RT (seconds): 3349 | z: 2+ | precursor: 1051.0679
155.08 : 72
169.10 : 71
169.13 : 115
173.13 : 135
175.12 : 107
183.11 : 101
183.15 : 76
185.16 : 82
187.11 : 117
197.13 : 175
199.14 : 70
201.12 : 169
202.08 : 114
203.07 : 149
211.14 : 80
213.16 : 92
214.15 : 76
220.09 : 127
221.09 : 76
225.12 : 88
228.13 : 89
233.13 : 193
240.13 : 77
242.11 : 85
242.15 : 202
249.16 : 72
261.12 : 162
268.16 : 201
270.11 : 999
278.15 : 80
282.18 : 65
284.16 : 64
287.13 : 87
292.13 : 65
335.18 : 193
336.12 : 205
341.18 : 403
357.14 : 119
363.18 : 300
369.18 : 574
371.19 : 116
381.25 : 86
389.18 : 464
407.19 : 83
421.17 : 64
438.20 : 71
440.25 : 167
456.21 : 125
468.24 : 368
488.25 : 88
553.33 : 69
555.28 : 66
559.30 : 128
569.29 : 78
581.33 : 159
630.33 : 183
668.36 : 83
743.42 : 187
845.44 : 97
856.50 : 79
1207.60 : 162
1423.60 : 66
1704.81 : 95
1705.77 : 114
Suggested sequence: LSPGDVVIIPAGHPVAISASSN (prob. 0.80)
Observed mass: 2100.121 Da
Annotation:
  173.13 a2
  183.11 b2-H2O
  201.12 b2
  202.08 y2-H2O
  203.07 y2-NH3
  220.09 y2
  569.29 b6
  668.36 b7
  845.44 y9
  1207.60 y13

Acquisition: The peptides come from proteins digested with trypsin. The technique used to fragment the peptides was HCD.